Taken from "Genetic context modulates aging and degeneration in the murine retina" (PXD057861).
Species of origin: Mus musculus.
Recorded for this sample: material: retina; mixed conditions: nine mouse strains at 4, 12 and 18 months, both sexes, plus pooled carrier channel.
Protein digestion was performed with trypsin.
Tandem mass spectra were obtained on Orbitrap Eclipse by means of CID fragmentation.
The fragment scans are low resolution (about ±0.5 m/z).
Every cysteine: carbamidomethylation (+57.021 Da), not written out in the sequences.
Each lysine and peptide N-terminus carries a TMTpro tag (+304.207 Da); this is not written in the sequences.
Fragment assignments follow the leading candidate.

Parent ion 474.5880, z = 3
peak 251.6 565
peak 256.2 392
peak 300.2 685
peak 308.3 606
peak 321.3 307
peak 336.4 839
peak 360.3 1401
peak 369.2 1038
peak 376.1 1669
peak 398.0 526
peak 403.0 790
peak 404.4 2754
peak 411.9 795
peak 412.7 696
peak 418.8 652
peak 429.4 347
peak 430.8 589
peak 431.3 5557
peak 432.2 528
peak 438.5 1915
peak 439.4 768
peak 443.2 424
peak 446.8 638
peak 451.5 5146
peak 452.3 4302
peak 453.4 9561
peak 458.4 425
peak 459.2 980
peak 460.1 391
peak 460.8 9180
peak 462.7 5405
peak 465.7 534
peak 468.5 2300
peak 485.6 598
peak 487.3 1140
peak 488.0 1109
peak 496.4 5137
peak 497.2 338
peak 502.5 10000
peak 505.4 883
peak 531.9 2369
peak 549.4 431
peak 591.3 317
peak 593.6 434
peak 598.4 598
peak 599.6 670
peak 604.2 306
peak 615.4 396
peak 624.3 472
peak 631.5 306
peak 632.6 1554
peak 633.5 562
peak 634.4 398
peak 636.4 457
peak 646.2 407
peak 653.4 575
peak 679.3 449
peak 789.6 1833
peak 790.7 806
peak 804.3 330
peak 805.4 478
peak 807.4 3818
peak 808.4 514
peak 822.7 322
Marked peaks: 360.3: y3 +QGR, 431.3: y4 +A, 502.5: y5 +A, 459.2: y9²⁺, 505.4: b2 +AE, 636.4: b3 +M, 807.4: b5 +NG, 404.4: b5²⁺, 460.8: b6²⁺ +L, 496.4: b7²⁺ +A, 531.9: b8²⁺ +A, 376.1: b1 or b4²⁺, 487.3: b2-H2O or b7-H2O²⁺, 432.2: y4 M+1, 808.4: b5 M+1
Best hit: AEMNGLAAQGR (prob. 99%)
Mods: only the fixed ones
Formula: C52[13C]7H101N17[15N]2O19S
Precursor mass error: +0.3 ppm
Bonds covered: 6 of 10
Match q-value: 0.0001
Species: Mus musculus